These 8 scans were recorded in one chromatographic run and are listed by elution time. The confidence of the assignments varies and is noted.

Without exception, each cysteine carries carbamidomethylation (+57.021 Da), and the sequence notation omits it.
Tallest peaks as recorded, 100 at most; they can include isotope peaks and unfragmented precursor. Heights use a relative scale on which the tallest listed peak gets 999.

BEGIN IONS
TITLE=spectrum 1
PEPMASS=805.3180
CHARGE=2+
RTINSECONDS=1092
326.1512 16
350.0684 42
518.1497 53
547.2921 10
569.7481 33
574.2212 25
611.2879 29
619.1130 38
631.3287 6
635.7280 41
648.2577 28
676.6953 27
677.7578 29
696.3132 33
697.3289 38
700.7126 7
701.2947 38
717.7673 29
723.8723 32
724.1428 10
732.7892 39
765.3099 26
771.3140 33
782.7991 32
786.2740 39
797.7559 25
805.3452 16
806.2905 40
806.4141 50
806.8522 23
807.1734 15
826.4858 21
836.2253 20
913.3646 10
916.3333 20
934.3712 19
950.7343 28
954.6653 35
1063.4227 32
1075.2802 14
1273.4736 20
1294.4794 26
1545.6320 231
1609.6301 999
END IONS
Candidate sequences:
#1 KECEEYCSVM[Oxidation]MK (confidence 0.50)
#2 KECEEYCSVMM[Oxidation]K (confidence 0.40)
Measured neutral mass: 1608.621 Da
Interpreted peaks for the leading candidate: 611.2879: y5, 771.3140: y6 +C, 934.3712: y7 +Y, 1063.4227: y8 +E, 547.2921: y5-64, 1609.6301: prec

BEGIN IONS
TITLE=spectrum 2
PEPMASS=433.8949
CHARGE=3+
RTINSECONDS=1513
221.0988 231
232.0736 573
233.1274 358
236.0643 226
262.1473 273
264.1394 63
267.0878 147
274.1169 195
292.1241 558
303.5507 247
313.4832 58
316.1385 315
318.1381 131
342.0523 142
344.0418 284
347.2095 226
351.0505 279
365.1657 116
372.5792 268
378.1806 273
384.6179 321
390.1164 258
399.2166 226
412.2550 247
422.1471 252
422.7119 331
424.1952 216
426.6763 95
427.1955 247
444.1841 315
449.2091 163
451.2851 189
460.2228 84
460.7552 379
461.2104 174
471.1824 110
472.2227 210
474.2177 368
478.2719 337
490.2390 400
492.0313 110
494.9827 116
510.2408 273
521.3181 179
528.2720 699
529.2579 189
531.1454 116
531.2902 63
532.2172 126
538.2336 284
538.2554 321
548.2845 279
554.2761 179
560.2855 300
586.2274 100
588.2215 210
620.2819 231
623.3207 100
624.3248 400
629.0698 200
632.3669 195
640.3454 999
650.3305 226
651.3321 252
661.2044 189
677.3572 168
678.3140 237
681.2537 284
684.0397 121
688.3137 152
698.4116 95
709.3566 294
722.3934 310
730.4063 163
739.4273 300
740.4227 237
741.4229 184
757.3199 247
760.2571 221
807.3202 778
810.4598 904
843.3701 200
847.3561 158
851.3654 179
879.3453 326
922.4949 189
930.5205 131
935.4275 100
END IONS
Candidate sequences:
#1 TPYQAVLQHSR (confidence 0.98)
Precursor mass error: -7.9 ppm
Intensity explained: 22%
Measured neutral mass: 1298.663 Da
Interpreted peaks: 262.1473: y2 +SR, 399.2166: y3 +H, 264.1394: y4^2+ +Q, 640.3454: y5 +L, 739.4273: y6 +V, 810.4598: y7 +A, 490.2390: b4, 510.2408: y4-17, 623.3207: y5-17, 722.3934: y6-17, 460.7552: y8-18^2+, 472.2227: b4-18, 554.2761: b10-18^2+, 412.2550: internal QAVL, 460.2228: internal PYQA

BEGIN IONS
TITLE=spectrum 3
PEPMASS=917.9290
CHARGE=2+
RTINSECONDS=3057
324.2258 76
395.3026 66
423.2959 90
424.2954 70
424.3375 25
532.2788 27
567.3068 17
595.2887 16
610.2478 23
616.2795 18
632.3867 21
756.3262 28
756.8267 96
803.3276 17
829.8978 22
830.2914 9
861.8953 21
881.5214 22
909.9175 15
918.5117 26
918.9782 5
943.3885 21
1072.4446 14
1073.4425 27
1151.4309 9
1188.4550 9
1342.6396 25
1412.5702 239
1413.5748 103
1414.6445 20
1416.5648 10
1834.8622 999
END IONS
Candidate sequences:
#1 LPIVPQDECEASYASR (confidence 0.90)
Precursor mass error: -7.2 ppm
Intensity explained: 75%
Measured neutral mass: 1833.843 Da
Interpreted peaks: 943.3885: y8, 1072.4446: y9 +E, 1412.5702: y12 +PQD, 756.3262: y13^2+ +V, 324.2258: b3 +LPI, 423.2959: b4 +V, 395.3026: a4, 1834.8622: prec, 1413.5748: y12 isotope

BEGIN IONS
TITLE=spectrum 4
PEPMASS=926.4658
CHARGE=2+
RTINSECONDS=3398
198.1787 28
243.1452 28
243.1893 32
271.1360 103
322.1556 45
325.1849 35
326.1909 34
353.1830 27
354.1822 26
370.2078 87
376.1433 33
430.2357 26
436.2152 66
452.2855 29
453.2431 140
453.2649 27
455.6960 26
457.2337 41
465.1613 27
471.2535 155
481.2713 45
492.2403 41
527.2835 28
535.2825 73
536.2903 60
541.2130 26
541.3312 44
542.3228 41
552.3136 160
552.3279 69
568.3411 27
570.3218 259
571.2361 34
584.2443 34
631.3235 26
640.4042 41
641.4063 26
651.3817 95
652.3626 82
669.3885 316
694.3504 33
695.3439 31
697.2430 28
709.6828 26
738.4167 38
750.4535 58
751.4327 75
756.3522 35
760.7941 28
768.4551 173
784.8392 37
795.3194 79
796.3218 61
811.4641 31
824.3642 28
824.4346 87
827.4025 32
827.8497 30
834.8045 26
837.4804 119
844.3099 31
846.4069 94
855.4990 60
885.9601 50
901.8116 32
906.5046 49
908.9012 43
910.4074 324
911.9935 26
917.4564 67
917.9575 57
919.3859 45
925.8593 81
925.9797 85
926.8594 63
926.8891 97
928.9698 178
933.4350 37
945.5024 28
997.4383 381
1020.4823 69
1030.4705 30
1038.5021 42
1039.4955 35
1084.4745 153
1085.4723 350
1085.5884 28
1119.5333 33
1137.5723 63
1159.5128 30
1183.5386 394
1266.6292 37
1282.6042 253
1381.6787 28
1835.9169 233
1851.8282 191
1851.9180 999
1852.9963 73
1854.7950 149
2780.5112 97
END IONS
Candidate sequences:
#1 QAAVTVVVSSPQTFDM[Oxidation]R (confidence 0.99)
Precursor mass error: -1.4 ppm
Intensity explained: 56%
Measured neutral mass: 1850.917 Da
Interpreted peaks: 322.1556: y2 +M[Oxidation]R, 584.2443: y4 +FD, 910.4074: y7 +PQT, 997.4383: y8 +S, 1084.4745: y9 +S, 1183.5386: y10 +V, 1282.6042: y11 +V, 1381.6787: y12 +V, 271.1360: b3 +QAA, 370.2078: b4 +V, 471.2535: b5 +T, 570.3218: b6 +V, 669.3885: b7 +V, 768.4551: b8 +V, 855.4990: b9 +S, 846.4069: y7-64, 933.4350: y8-64, 1119.5333: y10-64, 353.1830: b4-17, 453.2431: b5-18, 552.3136: b6-18, 651.3817: b7-18, 652.3626: b7-17, 750.4535: b8-18, 751.4327: b8-17, 837.4804: b9-18, 243.1452: a3, 917.4564: prec-18^2+, 1851.9180: prec, 917.9575: prec-18^2+ isotope

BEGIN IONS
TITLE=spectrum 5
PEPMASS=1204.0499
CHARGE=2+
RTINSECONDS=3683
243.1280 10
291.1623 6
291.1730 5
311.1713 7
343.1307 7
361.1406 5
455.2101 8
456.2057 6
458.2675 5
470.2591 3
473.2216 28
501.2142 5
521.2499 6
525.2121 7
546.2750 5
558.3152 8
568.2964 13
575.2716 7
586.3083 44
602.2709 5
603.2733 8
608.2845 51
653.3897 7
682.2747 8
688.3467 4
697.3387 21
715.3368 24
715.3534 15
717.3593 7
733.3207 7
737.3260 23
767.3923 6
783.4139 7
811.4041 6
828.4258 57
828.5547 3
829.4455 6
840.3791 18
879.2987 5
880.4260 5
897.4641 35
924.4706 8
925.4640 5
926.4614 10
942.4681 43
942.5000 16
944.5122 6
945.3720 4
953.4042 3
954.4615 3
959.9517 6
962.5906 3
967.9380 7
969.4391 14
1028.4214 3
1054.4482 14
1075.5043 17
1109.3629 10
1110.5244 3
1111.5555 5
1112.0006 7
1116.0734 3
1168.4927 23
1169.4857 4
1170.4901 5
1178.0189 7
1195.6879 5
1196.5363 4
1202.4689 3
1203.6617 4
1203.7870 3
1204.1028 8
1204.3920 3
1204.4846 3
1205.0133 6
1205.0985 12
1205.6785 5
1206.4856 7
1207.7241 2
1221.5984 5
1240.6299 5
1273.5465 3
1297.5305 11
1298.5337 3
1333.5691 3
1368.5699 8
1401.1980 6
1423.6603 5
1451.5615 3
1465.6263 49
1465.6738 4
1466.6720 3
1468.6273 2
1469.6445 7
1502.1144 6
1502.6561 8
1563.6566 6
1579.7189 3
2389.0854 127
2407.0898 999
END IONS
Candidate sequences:
#1 EETILELNPAENTDTESTEGSK (confidence 0.90)
Precursor mass error: -2.9 ppm
Intensity explained: 71%
Measured neutral mass: 2406.085 Da
Interpreted peaks: 291.1623: y3 +GSK, 521.2499: y5 +TE, 608.2845: y6 +S, 737.3260: y7 +E, 953.4042: y9 +DT, 1054.4482: y10 +T, 1168.4927: y11 +N, 1297.5305: y12 +E, 1368.5699: y13 +A, 1465.6263: y14 +P, 733.3207: y14^2+, 967.9380: y18^2+, 473.2216: b4, 586.3083: b5 +L, 715.3534: b6 +E, 828.4258: b7 +L, 942.4681: b8 +N, 455.2101: b4-18, 568.2964: b5-18, 697.3387: b6-18, 924.4706: b8-18, 1221.5984: b11-18, 2407.0898: prec, 470.2591: internal LELN, 1169.4857: y11 isotope, 1170.4901: y11 2nd isotope, 1298.5337: y12 isotope

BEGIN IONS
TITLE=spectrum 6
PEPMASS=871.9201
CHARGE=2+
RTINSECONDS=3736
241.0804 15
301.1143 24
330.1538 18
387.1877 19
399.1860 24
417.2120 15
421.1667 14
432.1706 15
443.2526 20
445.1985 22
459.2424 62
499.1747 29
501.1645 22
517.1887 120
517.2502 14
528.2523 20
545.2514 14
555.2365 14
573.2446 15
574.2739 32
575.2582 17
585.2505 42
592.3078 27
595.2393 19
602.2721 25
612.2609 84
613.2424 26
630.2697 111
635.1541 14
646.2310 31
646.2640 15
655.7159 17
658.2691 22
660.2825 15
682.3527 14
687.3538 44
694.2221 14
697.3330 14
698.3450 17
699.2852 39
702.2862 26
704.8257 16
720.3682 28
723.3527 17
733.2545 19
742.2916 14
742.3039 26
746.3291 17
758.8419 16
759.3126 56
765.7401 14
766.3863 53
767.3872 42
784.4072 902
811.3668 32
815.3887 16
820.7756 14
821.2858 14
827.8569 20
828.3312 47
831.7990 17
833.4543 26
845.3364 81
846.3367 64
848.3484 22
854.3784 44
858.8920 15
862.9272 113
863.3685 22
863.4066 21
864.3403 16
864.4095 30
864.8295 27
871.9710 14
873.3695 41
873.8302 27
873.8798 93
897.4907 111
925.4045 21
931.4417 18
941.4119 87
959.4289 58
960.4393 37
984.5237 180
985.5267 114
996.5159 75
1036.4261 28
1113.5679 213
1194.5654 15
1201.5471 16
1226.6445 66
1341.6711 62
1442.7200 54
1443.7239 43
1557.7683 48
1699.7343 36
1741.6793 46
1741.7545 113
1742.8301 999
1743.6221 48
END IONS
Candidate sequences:
#1 GENTDIESIPLDFHR (confidence 0.99)
Precursor mass error: -0.8 ppm
Intensity explained: 64%
Measured neutral mass: 1741.826 Da
Interpreted peaks: 459.2424: y3 +FHR, 574.2739: y4 +D, 687.3538: y5 +L, 784.4072: y6 +P, 897.4907: y7 +I, 984.5237: y8 +S, 1113.5679: y9 +E, 1226.6445: y10 +I, 1341.6711: y11 +D, 1442.7200: y12 +T, 301.1143: b3 +GEN, 517.1887: b5 +TD, 630.2697: b6 +I, 759.3126: b7 +E, 959.4289: b9 +SI, 499.1747: b5-18, 612.2609: b6-18, 613.2424: b6-17, 742.2916: b7-17, 828.3312: b8-18, 941.4119: b9-18, 602.2721: a6, 863.4066: prec-17^2+, 1742.8301: prec, 960.4393: b9 isotope, 985.5267: y8 isotope, 1443.7239: y12 isotope
Likely interfering peptide: EDSSSQLYLQMNSLK (2+, m/z 871.92): 592.3078: y5, 720.3682: y6, 833.4543: y7, 996.5159: y8

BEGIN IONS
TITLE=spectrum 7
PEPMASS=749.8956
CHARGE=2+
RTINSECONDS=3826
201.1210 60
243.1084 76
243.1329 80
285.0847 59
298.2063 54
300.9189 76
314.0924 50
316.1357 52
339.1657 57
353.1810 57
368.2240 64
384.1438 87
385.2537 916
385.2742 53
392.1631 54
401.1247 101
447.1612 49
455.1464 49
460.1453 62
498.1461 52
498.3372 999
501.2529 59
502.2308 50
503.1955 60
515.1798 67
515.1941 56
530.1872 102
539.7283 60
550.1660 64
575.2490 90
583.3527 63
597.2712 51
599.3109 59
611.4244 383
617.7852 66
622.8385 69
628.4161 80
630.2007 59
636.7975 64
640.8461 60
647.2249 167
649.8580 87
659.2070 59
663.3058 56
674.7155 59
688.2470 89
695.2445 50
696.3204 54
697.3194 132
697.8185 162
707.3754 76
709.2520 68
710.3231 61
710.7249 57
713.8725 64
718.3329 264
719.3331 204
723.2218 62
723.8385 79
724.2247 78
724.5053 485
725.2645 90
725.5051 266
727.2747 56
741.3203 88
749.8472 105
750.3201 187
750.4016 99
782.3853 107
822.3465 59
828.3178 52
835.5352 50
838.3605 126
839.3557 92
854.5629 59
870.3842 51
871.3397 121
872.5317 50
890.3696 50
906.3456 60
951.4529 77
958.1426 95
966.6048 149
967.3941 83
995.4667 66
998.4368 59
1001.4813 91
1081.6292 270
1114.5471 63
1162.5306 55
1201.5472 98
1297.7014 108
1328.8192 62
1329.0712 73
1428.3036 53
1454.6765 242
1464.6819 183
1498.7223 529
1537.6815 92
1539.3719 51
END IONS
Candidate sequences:
#1 SNSEDNQLLLPLR (confidence 0.99)
Precursor mass error: -1.4 ppm
Intensity explained: 37%
Measured neutral mass: 1497.777 Da
Interpreted peaks: 385.2537: y3 +PLR, 498.3372: y4 +L, 611.4244: y5 +L, 724.5053: y6 +L, 966.6048: y8 +NQ, 1081.6292: y9 +D, 1297.7014: y11 +SE, 647.2249: b6, 368.2240: y3-17, 835.5352: y7-17, 640.8461: y11-17^2+, 401.1247: b4-17, 630.2007: b6-17, 871.3397: b8-17, 725.5051: y6 isotope

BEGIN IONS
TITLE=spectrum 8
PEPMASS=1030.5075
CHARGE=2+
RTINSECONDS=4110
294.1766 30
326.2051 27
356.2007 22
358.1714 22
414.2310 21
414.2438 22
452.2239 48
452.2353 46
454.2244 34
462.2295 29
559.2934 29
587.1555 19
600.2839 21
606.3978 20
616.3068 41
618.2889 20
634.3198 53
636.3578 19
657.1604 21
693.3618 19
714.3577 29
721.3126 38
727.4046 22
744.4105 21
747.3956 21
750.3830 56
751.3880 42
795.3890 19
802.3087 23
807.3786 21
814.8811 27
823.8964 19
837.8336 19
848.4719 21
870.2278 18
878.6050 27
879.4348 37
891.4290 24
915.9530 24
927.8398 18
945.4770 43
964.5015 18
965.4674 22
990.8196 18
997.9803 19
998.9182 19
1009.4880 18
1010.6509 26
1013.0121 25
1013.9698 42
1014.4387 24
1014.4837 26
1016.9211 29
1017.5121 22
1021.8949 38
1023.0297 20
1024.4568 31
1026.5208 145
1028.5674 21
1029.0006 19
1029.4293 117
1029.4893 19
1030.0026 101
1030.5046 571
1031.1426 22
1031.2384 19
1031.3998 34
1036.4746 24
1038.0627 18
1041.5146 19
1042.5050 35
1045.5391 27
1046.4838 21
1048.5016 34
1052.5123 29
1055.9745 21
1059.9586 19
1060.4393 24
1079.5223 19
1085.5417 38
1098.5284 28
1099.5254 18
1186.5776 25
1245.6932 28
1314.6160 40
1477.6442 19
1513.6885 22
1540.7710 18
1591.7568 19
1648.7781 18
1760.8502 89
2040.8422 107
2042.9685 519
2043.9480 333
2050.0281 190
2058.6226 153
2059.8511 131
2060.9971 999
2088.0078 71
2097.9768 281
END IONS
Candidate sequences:
#1 QTAIGYLQSGYQGQLNYR (confidence 0.90)
Precursor mass error: -5.8 ppm
Intensity explained: 19%
Measured neutral mass: 2059.000 Da
Interpreted peaks: 452.2239: y3 +NYR, 693.3618: y5 +QL, 750.3830: y6 +G, 1041.5146: y8 +YQ, 1098.5284: y9 +G, 795.3890: y13^2+, 823.8964: y14^2+ +G, 915.9530: y16^2+ +AI, 414.2310: b4, 634.3198: b6 +GY, 747.3956: b7 +L, 814.8811: y14-18^2+, 454.2244: b5-17, 616.3068: b6-18, 945.4770: b9-17, 1591.7568: b15-17, 1030.5046: prec^2+, 751.3880: y6 isotope, 1099.5254: y9 isotope

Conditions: The digesting enzyme was trypsin. The instrument used was timsTOF Pro.